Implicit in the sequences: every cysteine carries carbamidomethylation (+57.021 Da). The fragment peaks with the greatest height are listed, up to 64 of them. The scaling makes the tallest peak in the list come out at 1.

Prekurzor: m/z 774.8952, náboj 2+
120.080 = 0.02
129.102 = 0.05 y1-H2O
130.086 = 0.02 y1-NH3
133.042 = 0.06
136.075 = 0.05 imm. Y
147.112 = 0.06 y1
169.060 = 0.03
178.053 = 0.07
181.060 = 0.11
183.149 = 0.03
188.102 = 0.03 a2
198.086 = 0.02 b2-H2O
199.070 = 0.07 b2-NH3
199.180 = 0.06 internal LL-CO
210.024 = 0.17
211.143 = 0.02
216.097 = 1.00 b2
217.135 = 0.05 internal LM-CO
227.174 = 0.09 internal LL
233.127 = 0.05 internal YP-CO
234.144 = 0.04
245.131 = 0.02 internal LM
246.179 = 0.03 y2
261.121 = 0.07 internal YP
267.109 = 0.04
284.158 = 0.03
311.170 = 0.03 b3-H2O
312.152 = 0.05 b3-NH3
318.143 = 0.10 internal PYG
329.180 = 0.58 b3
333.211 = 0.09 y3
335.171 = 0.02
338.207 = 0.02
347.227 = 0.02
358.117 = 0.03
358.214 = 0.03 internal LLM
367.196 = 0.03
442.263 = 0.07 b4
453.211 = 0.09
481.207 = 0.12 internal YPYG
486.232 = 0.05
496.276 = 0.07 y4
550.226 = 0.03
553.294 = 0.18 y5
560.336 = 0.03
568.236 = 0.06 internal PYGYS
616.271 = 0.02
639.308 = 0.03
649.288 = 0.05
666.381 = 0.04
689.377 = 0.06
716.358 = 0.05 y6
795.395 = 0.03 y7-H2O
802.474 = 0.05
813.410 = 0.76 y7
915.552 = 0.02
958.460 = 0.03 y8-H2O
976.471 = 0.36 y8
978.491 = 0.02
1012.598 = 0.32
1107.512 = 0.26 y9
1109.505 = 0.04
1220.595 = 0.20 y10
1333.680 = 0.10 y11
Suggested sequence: SQLLMYPYGYSVK (0.99)
PTMs: none | Molecular formula: C73H109N15O20S | Calculated monoisotopic mass: 1547.7694 Da | Share of listed intensity explained: 75% | Backbone bonds with an ion: 11 of 12 | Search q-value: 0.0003 | Source protein: Carboxypeptidase A4 (CPA4, Q9UI42) | Protein positions: 311-323 | Organism: Homo sapiens | Observed mass: 1547.776 Da | Specificity: one end was not made by the enzyme

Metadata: Taxon: Homo sapiens. Sample details: material: eccrine sweat; clinical group: healthy. Enzymatic digestion was performed using trypsin. The instrument used was Q Exactive Plus. Fragment m/z values are singly charged equivalents where a charge could be assigned, and as recorded otherwise.